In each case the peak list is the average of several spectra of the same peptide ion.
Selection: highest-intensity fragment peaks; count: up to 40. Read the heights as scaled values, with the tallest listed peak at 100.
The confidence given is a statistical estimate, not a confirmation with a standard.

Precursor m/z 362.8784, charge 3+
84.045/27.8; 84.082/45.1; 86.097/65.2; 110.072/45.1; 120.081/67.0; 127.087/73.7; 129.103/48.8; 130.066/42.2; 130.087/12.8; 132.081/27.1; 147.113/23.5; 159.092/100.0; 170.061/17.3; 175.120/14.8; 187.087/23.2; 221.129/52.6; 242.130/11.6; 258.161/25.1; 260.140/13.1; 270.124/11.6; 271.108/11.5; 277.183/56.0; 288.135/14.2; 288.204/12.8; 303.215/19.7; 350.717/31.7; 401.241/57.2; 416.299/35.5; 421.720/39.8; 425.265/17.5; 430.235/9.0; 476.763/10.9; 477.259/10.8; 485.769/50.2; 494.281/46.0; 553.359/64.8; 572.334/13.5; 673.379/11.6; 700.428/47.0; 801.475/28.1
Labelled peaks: imm K-NH3 = 84.082, imm L/I = 86.097, imm H = 110.072, imm F = 120.081, y1-H2O = 129.103, y1-NH3 = 130.087, y1 = 147.113, imm W = 159.092, a2 = 258.161, internal WT-CO = 260.140, internal WT-H2O = 270.124, y4++ = 277.183, internal WT = 288.135, y2 = 303.215, y5++ = 350.717, y6++ = 401.241, y3 = 416.299, y7-NH3++ = 485.769, y7++ = 494.281, y4 = 553.359, y5 = 700.428, y6 = 801.475
Call: VWTFHLRK (prob. 0.99)
Backbone bonds with an ion: 7 of 7
Order not fixed by the main ion series: none

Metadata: Species sampled: Escherichia coli. Fragmentation mode: HCD.